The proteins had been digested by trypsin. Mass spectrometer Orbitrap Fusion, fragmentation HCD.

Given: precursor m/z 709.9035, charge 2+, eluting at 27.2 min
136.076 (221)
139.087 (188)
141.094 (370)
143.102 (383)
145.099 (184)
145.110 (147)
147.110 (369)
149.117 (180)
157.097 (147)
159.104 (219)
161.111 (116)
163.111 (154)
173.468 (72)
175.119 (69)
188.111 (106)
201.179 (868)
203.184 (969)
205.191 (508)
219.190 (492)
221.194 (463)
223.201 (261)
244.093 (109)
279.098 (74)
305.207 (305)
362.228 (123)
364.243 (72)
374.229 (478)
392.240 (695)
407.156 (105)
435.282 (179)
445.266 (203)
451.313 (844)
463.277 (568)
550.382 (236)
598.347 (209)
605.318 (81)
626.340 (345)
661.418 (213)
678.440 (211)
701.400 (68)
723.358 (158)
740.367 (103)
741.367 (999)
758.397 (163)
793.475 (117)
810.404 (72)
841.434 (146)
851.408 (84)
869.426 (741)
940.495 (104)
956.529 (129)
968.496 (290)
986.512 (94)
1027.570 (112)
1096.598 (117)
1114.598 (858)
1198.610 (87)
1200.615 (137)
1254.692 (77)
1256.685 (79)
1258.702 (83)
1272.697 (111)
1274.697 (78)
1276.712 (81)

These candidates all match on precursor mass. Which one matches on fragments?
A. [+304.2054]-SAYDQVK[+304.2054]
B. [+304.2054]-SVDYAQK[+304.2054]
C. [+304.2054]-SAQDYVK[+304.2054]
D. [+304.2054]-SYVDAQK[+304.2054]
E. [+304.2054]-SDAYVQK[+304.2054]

A, which is [+304.2054]-SAYDQVK[+304.2054].

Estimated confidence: 99%
Ion assignments: 136.08 is Imm-Y, 244.09 is DQ internal, 279.10 is YD internal, 364.24 is a1+, 392.24 is b1+, 407.16 is YDQ internal, 435.28 is a2+, 445.27 is b2-H2O+, 451.31 is y1+, 463.28 is b2+, 550.38 is y2+, 598.35 is a3+, 626.34 is b3+, 661.42 is y3-NH3+, 678.44 is y3+, 701.40 is prec-NH3++, 723.36 is b4-H2O+, 741.37 is b4+, 793.48 is y4+, 841.43 is a5+, 851.41 is b5-H2O+, 869.43 is b5+, 940.50 is a6+, 956.53 is y5+, 968.50 is b6+, 1027.57 is y6+